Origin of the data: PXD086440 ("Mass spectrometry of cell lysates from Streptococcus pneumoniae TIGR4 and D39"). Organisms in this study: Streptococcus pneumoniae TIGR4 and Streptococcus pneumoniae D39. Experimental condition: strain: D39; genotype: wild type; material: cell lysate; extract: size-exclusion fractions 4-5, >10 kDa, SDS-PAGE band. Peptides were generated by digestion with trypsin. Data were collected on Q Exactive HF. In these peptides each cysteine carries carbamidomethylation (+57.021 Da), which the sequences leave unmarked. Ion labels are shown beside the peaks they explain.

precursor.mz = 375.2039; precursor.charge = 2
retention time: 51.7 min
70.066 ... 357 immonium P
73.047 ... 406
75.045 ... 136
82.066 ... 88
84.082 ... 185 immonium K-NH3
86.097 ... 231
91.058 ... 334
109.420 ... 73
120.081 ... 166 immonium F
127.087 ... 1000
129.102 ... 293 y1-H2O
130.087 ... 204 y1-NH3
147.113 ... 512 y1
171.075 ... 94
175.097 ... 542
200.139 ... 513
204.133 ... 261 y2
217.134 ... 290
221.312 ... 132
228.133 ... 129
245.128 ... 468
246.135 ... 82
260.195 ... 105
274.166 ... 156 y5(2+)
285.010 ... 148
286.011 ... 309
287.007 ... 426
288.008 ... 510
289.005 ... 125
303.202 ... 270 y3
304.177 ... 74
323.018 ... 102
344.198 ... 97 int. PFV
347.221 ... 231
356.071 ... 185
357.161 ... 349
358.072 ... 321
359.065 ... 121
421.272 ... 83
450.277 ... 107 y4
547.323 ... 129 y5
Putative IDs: {"AMPFVGK": 0.99}
Mods: none
Error: -1.2 ppm
Intensity explained: 26%
Cleavages seen: 5 of 6
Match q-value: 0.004
From protein: Ketol-acid reductoisomerase (NADP(+)) (ilvC, Q04M32)
Location: 324-330
Species: Streptococcus pneumoniae
Stretches of unproven order: A1-M2